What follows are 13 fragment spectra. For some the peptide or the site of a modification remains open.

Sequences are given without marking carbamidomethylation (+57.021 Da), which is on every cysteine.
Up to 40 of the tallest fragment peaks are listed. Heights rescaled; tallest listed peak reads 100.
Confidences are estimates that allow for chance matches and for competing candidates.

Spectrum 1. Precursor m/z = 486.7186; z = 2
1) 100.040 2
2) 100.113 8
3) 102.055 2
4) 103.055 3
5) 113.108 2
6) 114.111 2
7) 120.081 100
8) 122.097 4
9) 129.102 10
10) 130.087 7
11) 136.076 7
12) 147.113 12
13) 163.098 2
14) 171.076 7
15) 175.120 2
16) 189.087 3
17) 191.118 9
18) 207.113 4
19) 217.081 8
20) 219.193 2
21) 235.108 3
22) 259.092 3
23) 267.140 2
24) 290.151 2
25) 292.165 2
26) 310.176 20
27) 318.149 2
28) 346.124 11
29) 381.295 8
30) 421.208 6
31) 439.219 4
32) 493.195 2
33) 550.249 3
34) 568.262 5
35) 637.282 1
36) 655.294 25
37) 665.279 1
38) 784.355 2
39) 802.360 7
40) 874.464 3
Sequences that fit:
- (+42.01)-GAFSEEYK (confidence 99%)
Marked peaks:
1) 100.040 2 = b1
2) 100.113 8 = ?
3) 102.055 2 = imm. E
4) 103.055 3 = ?
5) 113.108 2 = ?
6) 114.111 2 = ?
7) 120.081 100 = imm. F
8) 122.097 4 = ?
9) 129.102 10 = y1-H2O
10) 130.087 7 = y1-NH3
11) 136.076 7 = imm. Y
12) 147.113 12 = y1
13) 163.098 2 = ?
14) 171.076 7 = b2
15) 175.120 2 = ?
16) 189.087 3 = internal SE-CO
17) 191.118 9 = ?
18) 207.113 4 = internal FS-CO
19) 217.081 8 = internal SE
20) 219.193 2 = ?
21) 235.108 3 = internal FS
22) 259.092 3 = internal EE
23) 267.140 2 = ?
24) 290.151 2 = a3
25) 292.165 2 = y2-H2O
26) 310.176 20 = y2
27) 318.149 2 = b3
28) 346.124 11 = internal SEE
29) 381.295 8 = ?
30) 421.208 6 = y3-H2O
31) 439.219 4 = y3
32) 493.195 2 = internal FSEE
33) 550.249 3 = y4-H2O
34) 568.262 5 = y4
35) 637.282 1 = y5-H2O
36) 655.294 25 = y5
37) 665.279 1 = ?
38) 784.355 2 = y6-H2O
39) 802.360 7 = y6
40) 874.464 3 = ?

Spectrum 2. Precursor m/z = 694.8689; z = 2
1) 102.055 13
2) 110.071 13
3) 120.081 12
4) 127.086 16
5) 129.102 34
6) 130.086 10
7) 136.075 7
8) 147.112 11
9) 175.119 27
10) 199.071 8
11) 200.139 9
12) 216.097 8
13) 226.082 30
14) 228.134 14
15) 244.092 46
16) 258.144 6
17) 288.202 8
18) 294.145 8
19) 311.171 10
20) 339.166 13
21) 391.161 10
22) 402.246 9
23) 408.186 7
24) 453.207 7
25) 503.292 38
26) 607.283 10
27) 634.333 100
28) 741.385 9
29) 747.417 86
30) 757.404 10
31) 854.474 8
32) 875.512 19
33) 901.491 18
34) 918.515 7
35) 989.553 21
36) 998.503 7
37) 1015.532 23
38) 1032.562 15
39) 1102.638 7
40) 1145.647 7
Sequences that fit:
- ENLNK(+43.01)LMTNLR (confidence 99%)
Marked peaks:
1) 102.055 13 = a1
2) 110.071 13 = ?
3) 120.081 12 = ?
4) 127.086 16 = ?
5) 129.102 34 = ?
6) 130.086 10 = ?
7) 136.075 7 = ?
8) 147.112 11 = ?
9) 175.119 27 = y1
10) 199.071 8 = ?
11) 200.139 9 = internal NL-CO
12) 216.097 8 = a2
13) 226.082 30 = b2-H2O
14) 228.134 14 = internal NL
15) 244.092 46 = b2
16) 258.144 6 = ?
17) 288.202 8 = y2
18) 294.145 8 = ?
19) 311.171 10 = ?
20) 339.166 13 = b3-H2O
21) 391.161 10 = ?
22) 402.246 9 = y3
23) 408.186 7 = ?
24) 453.207 7 = b4-H2O
25) 503.292 38 = y4
26) 607.283 10 = ?
27) 634.333 100 = y5
28) 741.385 9 = ?
29) 747.417 86 = y6
30) 757.404 10 = ?
31) 854.474 8 = ?
32) 875.512 19 = ?
33) 901.491 18 = y7-NH3
34) 918.515 7 = y7
35) 989.553 21 = ?
36) 998.503 7 = ?
37) 1015.532 23 = y8-NH3
38) 1032.562 15 = y8
39) 1102.638 7 = ?
40) 1145.647 7 = y9

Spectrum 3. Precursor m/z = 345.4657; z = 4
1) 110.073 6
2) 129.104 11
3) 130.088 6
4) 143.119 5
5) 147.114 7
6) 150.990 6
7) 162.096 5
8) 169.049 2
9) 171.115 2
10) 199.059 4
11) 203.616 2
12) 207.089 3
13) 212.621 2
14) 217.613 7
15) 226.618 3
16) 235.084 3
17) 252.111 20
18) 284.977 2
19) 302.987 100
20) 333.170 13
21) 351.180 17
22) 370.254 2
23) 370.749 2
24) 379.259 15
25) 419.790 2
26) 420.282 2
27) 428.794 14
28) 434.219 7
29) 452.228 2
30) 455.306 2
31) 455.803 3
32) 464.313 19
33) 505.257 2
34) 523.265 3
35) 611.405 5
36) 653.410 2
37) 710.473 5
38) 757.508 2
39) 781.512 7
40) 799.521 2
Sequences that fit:
- HNVTAVVRLNKK (confidence 99%)
Marked peaks:
1) 110.073 6 = imm. H
2) 129.104 11 = y1-H2O
3) 130.088 6 = y1-NH3
4) 143.119 5 = internal AV-CO
5) 147.114 7 = y1
6) 150.990 6 = ?
7) 162.096 5 = ?
8) 169.049 2 = ?
9) 171.115 2 = internal AV
10) 199.059 4 = ?
11) 203.616 2 = ?
12) 207.089 3 = ?
13) 212.621 2 = ?
14) 217.613 7 = b4-H2O++
15) 226.618 3 = b4++
16) 235.084 3 = b2-NH3
17) 252.111 20 = b2
18) 284.977 2 = ?
19) 302.987 100 = ?
20) 333.170 13 = b3-H2O
21) 351.180 17 = b3
22) 370.254 2 = ?
23) 370.749 2 = y6-NH3++
24) 379.259 15 = y6++
25) 419.790 2 = ?
26) 420.282 2 = y7-NH3++
27) 428.794 14 = y7++
28) 434.219 7 = b4-H2O
29) 452.228 2 = b4
30) 455.306 2 = ?
31) 455.803 3 = y8-NH3++
32) 464.313 19 = y8++
33) 505.257 2 = b5-H2O
34) 523.265 3 = b5
35) 611.405 5 = ?
36) 653.410 2 = ?
37) 710.473 5 = ?
38) 757.508 2 = y6
39) 781.512 7 = ?
40) 799.521 2 = ?

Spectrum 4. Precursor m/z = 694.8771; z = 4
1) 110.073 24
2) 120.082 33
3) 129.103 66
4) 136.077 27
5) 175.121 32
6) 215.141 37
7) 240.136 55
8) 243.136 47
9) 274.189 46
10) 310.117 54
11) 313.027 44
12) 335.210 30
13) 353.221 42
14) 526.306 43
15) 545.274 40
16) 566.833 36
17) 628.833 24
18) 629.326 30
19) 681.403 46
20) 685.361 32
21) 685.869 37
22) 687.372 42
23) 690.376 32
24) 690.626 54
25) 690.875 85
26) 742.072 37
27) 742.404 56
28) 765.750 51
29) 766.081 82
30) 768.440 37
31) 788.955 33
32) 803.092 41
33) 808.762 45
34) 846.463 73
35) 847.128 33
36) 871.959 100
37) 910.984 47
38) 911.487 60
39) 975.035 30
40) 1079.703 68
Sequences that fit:
- (-17.03)-QKLEAFQKEDSQTKFLELAREVR (confidence 99%)
Marked peaks:
1) 110.073 24 = ?
2) 120.082 33 = imm. F
3) 129.103 66 = ?
4) 136.077 27 = ?
5) 175.121 32 = y1
6) 215.141 37 = internal LE-CO
7) 240.136 55 = b2
8) 243.136 47 = internal LE
9) 274.189 46 = y2
10) 310.117 54 = ?
11) 313.027 44 = ?
12) 335.210 30 = b3-H2O
13) 353.221 42 = b3
14) 526.306 43 = y13+++
15) 545.274 40 = ?
16) 566.833 36 = y9++
17) 628.833 24 = ?
18) 629.326 30 = ?
19) 681.403 46 = y11++
20) 685.361 32 = ?
21) 685.869 37 = ?
22) 687.372 42 = ?
23) 690.376 32 = parent-H2O++++
24) 690.626 54 = parent-NH3++++
25) 690.875 85 = parent-NH3++++ isotope
26) 742.072 37 = y18+++
27) 742.404 56 = y18+++ isotope
28) 765.750 51 = y19+++
29) 766.081 82 = y19+++ isotope
30) 768.440 37 = ?
31) 788.955 33 = y13++
32) 803.092 41 = ?
33) 808.762 45 = y20+++
34) 846.463 73 = y14++
35) 847.128 33 = ?
36) 871.959 100 = ?
37) 910.984 47 = y15++
38) 911.487 60 = y15++ isotope
39) 975.035 30 = y16++
40) 1079.703 68 = ?

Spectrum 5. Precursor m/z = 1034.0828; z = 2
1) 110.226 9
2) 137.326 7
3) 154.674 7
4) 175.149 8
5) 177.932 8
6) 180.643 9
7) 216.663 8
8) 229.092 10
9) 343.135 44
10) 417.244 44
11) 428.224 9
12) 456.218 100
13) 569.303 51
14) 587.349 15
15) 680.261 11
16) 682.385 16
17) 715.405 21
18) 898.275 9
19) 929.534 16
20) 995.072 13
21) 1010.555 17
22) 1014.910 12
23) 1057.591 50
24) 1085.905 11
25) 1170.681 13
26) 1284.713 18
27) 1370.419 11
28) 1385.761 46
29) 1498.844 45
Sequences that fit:
- (+43.01)-GQNLLLTNLQTIQGILER (confidence 99%)
Marked peaks:
1) 110.226 9 = ?
2) 137.326 7 = ?
3) 154.674 7 = ?
4) 175.149 8 = ?
5) 177.932 8 = ?
6) 180.643 9 = ?
7) 216.663 8 = ?
8) 229.092 10 = b2
9) 343.135 44 = b3
10) 417.244 44 = y3
11) 428.224 9 = a4
12) 456.218 100 = b4
13) 569.303 51 = b5
14) 587.349 15 = y5
15) 680.261 11 = ?
16) 682.385 16 = b6
17) 715.405 21 = y6
18) 898.275 9 = ?
19) 929.534 16 = y8
20) 995.072 13 = ?
21) 1010.555 17 = b9
22) 1014.910 12 = ?
23) 1057.591 50 = y9
24) 1085.905 11 = ?
25) 1170.681 13 = y10
26) 1284.713 18 = y11
27) 1370.419 11 = ?
28) 1385.761 46 = y12
29) 1498.844 45 = y13

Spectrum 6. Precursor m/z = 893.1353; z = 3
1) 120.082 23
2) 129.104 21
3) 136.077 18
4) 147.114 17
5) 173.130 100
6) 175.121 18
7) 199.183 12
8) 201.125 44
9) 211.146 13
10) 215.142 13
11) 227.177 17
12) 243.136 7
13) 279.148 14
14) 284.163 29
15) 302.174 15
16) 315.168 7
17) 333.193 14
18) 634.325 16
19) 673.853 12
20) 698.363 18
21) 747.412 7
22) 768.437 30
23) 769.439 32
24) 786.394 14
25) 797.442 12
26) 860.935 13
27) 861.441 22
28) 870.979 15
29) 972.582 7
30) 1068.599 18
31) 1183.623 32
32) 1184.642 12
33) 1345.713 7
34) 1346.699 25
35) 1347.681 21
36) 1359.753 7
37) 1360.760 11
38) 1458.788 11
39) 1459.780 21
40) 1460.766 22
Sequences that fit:
- TVTVNMTAWTIIYN(+0.98)GTLVHEVWK (confidence 90%)
Marked peaks:
1) 120.082 23 = ?
2) 129.104 21 = y1-H2O
3) 136.077 18 = imm. Y
4) 147.114 17 = y1
5) 173.130 100 = a2
6) 175.121 18 = ?
7) 199.183 12 = internal II-CO
8) 201.125 44 = b2
9) 211.146 13 = ?
10) 215.142 13 = internal TI
11) 227.177 17 = internal II
12) 243.136 7 = ?
13) 279.148 14 = ?
14) 284.163 29 = b3-H2O
15) 302.174 15 = b3
16) 315.168 7 = internal TVN
17) 333.193 14 = y2
18) 634.325 16 = ?
19) 673.853 12 = y11++
20) 698.363 18 = y5
21) 747.412 7 = ?
22) 768.437 30 = ?
23) 769.439 32 = ?
24) 786.394 14 = ?
25) 797.442 12 = y6
26) 860.935 13 = ?
27) 861.441 22 = ?
28) 870.979 15 = ?
29) 972.582 7 = ?
30) 1068.599 18 = y9
31) 1183.623 32 = y10
32) 1184.642 12 = ?
33) 1345.713 7 = ?
34) 1346.699 25 = y11
35) 1347.681 21 = ?
36) 1359.753 7 = ?
37) 1360.760 11 = ?
38) 1458.788 11 = ?
39) 1459.780 21 = y12
40) 1460.766 22 = ?

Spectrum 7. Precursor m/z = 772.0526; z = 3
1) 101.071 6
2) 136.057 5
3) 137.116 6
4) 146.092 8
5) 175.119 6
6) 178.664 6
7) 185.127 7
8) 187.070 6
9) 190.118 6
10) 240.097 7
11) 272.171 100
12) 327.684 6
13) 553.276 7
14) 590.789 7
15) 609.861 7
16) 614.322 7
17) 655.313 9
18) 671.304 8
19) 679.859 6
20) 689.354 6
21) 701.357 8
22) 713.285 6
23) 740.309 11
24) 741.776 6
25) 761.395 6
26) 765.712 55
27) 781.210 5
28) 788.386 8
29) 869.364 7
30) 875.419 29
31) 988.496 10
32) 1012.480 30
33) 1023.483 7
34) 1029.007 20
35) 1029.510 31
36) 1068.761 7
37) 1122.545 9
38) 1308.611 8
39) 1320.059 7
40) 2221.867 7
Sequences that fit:
- QQTSSRPPASVGELSSSGLGDPR selected as M+1 (confidence 90%)
Marked peaks:
1) 101.071 6 = a1
2) 136.057 5 = ?
3) 137.116 6 = ?
4) 146.092 8 = ?
5) 175.119 6 = y1
6) 178.664 6 = ?
7) 185.127 7 = ?
8) 187.070 6 = internal GE
9) 190.118 6 = ?
10) 240.097 7 = b2-NH3
11) 272.171 100 = y2
12) 327.684 6 = ?
13) 553.276 7 = ?
14) 590.789 7 = ?
15) 609.861 7 = ?
16) 614.322 7 = y6
17) 655.313 9 = ?
18) 671.304 8 = b6-NH3
19) 679.859 6 = ?
20) 689.354 6 = ?
21) 701.357 8 = y7
22) 713.285 6 = ?
23) 740.309 11 = ?
24) 741.776 6 = ?
25) 761.395 6 = ?
26) 765.712 55 = parent-H2O+++
27) 781.210 5 = ?
28) 788.386 8 = y8
29) 869.364 7 = ?
30) 875.419 29 = y9
31) 988.496 10 = y10
32) 1012.480 30 = b21-H2O++
33) 1023.483 7 = b10-NH3
34) 1029.007 20 = y21++
35) 1029.510 31 = y21++ isotope
36) 1068.761 7 = ?
37) 1122.545 9 = b11-NH3
38) 1308.611 8 = b13-NH3
39) 1320.059 7 = ?
40) 2221.867 7 = ?

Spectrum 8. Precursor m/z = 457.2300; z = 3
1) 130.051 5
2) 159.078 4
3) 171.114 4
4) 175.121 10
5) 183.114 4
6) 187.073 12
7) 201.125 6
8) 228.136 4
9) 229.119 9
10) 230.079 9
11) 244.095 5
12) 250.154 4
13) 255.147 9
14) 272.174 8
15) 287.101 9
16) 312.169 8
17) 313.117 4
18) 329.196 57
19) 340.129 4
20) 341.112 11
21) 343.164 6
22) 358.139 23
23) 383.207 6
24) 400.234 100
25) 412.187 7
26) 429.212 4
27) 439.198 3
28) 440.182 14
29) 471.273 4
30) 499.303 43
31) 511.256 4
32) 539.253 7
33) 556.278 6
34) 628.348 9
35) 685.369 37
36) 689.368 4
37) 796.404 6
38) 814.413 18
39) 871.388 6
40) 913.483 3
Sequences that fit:
- NN(+0.98)GAVVEGEVAGPR (confidence 95%)
Marked peaks:
1) 130.051 5 = ?
2) 159.078 4 = internal EG-CO
3) 171.114 4 = internal AV
4) 175.121 10 = y1
5) 183.114 4 = ?
6) 187.073 12 = internal EG
7) 201.125 6 = internal VE-CO
8) 228.136 4 = internal GAV
9) 229.119 9 = internal VE
10) 230.079 9 = b2
11) 244.095 5 = internal N(+0.98)GA
12) 250.154 4 = y5++
13) 255.147 9 = y2-NH3
14) 272.174 8 = y2
15) 287.101 9 = b3
16) 312.169 8 = y3-NH3
17) 313.117 4 = ?
18) 329.196 57 = y3
19) 340.129 4 = b4-H2O
20) 341.112 11 = b4-NH3
21) 343.164 6 = internal N(+0.98)GAV
22) 358.139 23 = b4
23) 383.207 6 = y4-NH3
24) 400.234 100 = y4
25) 412.187 7 = ?
26) 429.212 4 = ?
27) 439.198 3 = b5-H2O
28) 440.182 14 = b5-NH3
29) 471.273 4 = ?
30) 499.303 43 = y5
31) 511.256 4 = ?
32) 539.253 7 = b6-NH3
33) 556.278 6 = b6
34) 628.348 9 = y6
35) 685.369 37 = y7
36) 689.368 4 = ?
37) 796.404 6 = y8-H2O
38) 814.413 18 = y8
39) 871.388 6 = b9
40) 913.483 3 = y9

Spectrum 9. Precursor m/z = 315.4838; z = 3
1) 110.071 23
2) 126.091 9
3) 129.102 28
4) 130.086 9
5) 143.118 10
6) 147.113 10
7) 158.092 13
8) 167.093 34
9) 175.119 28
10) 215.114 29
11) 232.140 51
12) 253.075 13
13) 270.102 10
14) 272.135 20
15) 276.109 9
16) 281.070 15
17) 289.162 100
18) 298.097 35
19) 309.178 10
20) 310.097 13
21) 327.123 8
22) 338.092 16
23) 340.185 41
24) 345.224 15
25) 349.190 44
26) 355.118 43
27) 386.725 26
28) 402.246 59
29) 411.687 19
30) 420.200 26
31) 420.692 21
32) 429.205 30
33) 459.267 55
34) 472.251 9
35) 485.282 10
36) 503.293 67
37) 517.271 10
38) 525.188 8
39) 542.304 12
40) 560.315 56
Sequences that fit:
- SCHTGINR (confidence 99%)
Marked peaks:
1) 110.071 23 = imm. H
2) 126.091 9 = ?
3) 129.102 28 = ?
4) 130.086 9 = ?
5) 143.118 10 = ?
6) 147.113 10 = ?
7) 158.092 13 = y1-NH3
8) 167.093 34 = ?
9) 175.119 28 = y1
10) 215.114 29 = ?
11) 232.140 51 = ?
12) 253.075 13 = ?
13) 270.102 10 = internal CH-CO
14) 272.135 20 = y2-NH3
15) 276.109 9 = ?
16) 281.070 15 = ?
17) 289.162 100 = y2
18) 298.097 35 = internal CH
19) 309.178 10 = ?
20) 310.097 13 = ?
21) 327.123 8 = ?
22) 338.092 16 = ?
23) 340.185 41 = y6-H2O++
24) 345.224 15 = ?
25) 349.190 44 = y6++
26) 355.118 43 = ?
27) 386.725 26 = ?
28) 402.246 59 = y3
29) 411.687 19 = ?
30) 420.200 26 = y7-H2O++
31) 420.692 21 = y7-NH3++
32) 429.205 30 = y7++
33) 459.267 55 = y4
34) 472.251 9 = ?
35) 485.282 10 = ?
36) 503.293 67 = ?
37) 517.271 10 = ?
38) 525.188 8 = b5-H2O
39) 542.304 12 = y5-H2O
40) 560.315 56 = y5

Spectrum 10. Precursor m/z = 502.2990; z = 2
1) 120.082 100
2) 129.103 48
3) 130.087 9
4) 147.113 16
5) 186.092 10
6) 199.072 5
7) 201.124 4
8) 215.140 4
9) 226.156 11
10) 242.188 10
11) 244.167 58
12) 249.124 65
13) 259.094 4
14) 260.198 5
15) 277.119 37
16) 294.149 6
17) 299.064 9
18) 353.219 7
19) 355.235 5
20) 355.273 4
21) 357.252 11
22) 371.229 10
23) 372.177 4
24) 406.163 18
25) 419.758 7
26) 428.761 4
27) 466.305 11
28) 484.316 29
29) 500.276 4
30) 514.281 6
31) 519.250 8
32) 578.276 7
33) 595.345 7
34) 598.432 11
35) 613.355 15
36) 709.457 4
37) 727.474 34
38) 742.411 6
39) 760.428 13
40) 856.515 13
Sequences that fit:
- FEELKIPK (confidence 99%)
Marked peaks:
1) 120.082 100 = imm. F
2) 129.103 48 = y1-H2O
3) 130.087 9 = y1-NH3
4) 147.113 16 = y1
5) 186.092 10 = ?
6) 199.072 5 = ?
7) 201.124 4 = ?
8) 215.140 4 = ?
9) 226.156 11 = y2-H2O
10) 242.188 10 = internal LK
11) 244.167 58 = y2
12) 249.124 65 = a2
13) 259.094 4 = internal EE
14) 260.198 5 = ?
15) 277.119 37 = b2
16) 294.149 6 = ?
17) 299.064 9 = ?
18) 353.219 7 = internal ELK-H2O
19) 355.235 5 = y6-H2O++
20) 355.273 4 = internal LKI
21) 357.252 11 = y3
22) 371.229 10 = internal ELK
23) 372.177 4 = internal EEL
24) 406.163 18 = b3
25) 419.758 7 = y7-H2O++
26) 428.761 4 = y7++
27) 466.305 11 = ?
28) 484.316 29 = internal ELKI
29) 500.276 4 = internal EELK
30) 514.281 6 = ?
31) 519.250 8 = b4
32) 578.276 7 = ?
33) 595.345 7 = ?
34) 598.432 11 = y5
35) 613.355 15 = ?
36) 709.457 4 = y6-H2O
37) 727.474 34 = y6
38) 742.411 6 = b6-H2O
39) 760.428 13 = b6
40) 856.515 13 = y7

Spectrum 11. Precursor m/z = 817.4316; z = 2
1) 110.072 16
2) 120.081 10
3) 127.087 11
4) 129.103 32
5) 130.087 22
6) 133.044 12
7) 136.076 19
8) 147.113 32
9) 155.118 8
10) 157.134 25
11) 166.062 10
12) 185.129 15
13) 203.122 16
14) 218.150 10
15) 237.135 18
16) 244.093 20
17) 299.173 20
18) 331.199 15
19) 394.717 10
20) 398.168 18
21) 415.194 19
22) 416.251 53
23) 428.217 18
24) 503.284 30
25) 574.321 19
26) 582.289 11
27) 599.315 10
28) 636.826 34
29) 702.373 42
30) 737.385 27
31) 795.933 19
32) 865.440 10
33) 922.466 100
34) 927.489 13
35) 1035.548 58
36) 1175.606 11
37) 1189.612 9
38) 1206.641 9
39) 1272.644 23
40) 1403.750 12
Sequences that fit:
- AINEK(+43.01)LGQYASPTAK (confidence 99%)
Marked peaks:
1) 110.072 16 = ?
2) 120.081 10 = ?
3) 127.087 11 = ?
4) 129.103 32 = y1-H2O
5) 130.087 22 = y1-NH3
6) 133.044 12 = ?
7) 136.076 19 = imm. Y
8) 147.113 32 = y1
9) 155.118 8 = ?
10) 157.134 25 = a2
11) 166.062 10 = ?
12) 185.129 15 = b2
13) 203.122 16 = ?
14) 218.150 10 = y2
15) 237.135 18 = ?
16) 244.093 20 = internal NE
17) 299.173 20 = b3
18) 331.199 15 = ?
19) 394.717 10 = ?
20) 398.168 18 = ?
21) 415.194 19 = internal NEK(+43.01)
22) 416.251 53 = y4
23) 428.217 18 = b4
24) 503.284 30 = y5
25) 574.321 19 = y6
26) 582.289 11 = b5-NH3
27) 599.315 10 = b5
28) 636.826 34 = ?
29) 702.373 42 = ?
30) 737.385 27 = y7
31) 795.933 19 = ?
32) 865.440 10 = y8
33) 922.466 100 = y9
34) 927.489 13 = ?
35) 1035.548 58 = y10
36) 1175.606 11 = ?
37) 1189.612 9 = y11-NH3
38) 1206.641 9 = y11
39) 1272.644 23 = ?
40) 1403.750 12 = ?

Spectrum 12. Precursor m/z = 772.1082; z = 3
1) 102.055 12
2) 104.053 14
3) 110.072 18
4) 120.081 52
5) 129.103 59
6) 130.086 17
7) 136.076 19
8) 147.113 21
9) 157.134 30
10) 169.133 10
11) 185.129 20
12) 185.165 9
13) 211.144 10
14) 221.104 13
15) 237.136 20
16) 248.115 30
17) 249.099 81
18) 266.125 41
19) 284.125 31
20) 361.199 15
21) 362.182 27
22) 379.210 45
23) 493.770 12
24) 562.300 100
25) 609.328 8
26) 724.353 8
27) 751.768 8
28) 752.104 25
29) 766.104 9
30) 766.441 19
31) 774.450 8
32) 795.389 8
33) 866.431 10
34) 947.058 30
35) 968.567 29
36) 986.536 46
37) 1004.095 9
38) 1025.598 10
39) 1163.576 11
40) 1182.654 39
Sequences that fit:
- QHLPLIKMK(+43.01)PVPDLVPGNFK (confidence 60%)
- QHLPLIK(+43.01)MKPVPDLVPGNFK (confidence 30%)
Marked peaks (top candidate):
1) 102.055 12 = ?
2) 104.053 14 = imm. M
3) 110.072 18 = imm. H
4) 120.081 52 = imm. F
5) 129.103 59 = y1-H2O
6) 130.086 17 = y1-NH3
7) 136.076 19 = ?
8) 147.113 21 = y1
9) 157.134 30 = ?
10) 169.133 10 = ?
11) 185.129 20 = ?
12) 185.165 9 = ?
13) 211.144 10 = internal LP
14) 221.104 13 = ?
15) 237.136 20 = ?
16) 248.115 30 = b2-H2O
17) 249.099 81 = b2-NH3
18) 266.125 41 = b2
19) 284.125 31 = ?
20) 361.199 15 = b3-H2O
21) 362.182 27 = b3-NH3
22) 379.210 45 = b3
23) 493.770 12 = y9++
24) 562.300 100 = y5
25) 609.328 8 = ?
26) 724.353 8 = ?
27) 751.768 8 = ?
28) 752.104 25 = ?
29) 766.104 9 = parent-H2O+++
30) 766.441 19 = parent-NH3+++
31) 774.450 8 = y7
32) 795.389 8 = ?
33) 866.431 10 = ?
34) 947.058 30 = ?
35) 968.567 29 = y17++
36) 986.536 46 = y9
37) 1004.095 9 = ?
38) 1025.598 10 = ?
39) 1163.576 11 = ?
40) 1182.654 39 = y11

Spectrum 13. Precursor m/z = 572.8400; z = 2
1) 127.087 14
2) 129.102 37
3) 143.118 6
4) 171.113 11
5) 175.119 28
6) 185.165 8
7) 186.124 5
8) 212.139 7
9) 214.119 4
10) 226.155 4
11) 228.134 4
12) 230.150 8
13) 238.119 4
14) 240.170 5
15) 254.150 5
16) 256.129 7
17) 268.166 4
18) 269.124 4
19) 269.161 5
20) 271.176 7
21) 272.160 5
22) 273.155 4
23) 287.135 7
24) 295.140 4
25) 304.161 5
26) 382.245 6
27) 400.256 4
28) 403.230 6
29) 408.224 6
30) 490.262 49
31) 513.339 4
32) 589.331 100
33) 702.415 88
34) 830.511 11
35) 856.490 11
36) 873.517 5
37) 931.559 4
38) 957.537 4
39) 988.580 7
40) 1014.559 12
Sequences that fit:
- (+43.01)-LGTKIVSVER (confidence 98%)
Marked peaks:
1) 127.087 14 = ?
2) 129.102 37 = a1
3) 143.118 6 = ?
4) 171.113 11 = ?
5) 175.119 28 = y1
6) 185.165 8 = ?
7) 186.124 5 = a2
8) 212.139 7 = internal TK-H2O
9) 214.119 4 = b2
10) 226.155 4 = ?
11) 228.134 4 = ?
12) 230.150 8 = internal TK
13) 238.119 4 = ?
14) 240.170 5 = ?
15) 254.150 5 = ?
16) 256.129 7 = ?
17) 268.166 4 = ?
18) 269.124 4 = ?
19) 269.161 5 = ?
20) 271.176 7 = ?
21) 272.160 5 = ?
22) 273.155 4 = ?
23) 287.135 7 = y2-NH3
24) 295.140 4 = ?
25) 304.161 5 = y2
26) 382.245 6 = ?
27) 400.256 4 = internal GTKI
28) 403.230 6 = y3
29) 408.224 6 = ?
30) 490.262 49 = y4
31) 513.339 4 = ?
32) 589.331 100 = y5
33) 702.415 88 = y6
34) 830.511 11 = y7
35) 856.490 11 = ?
36) 873.517 5 = ?
37) 931.559 4 = y8
38) 957.537 4 = ?
39) 988.580 7 = y9
40) 1014.559 12 = ?

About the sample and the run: The sample material stems from Homo sapiens. The peptides result from digestion with trypsin. Peptides were fragmented with HCD.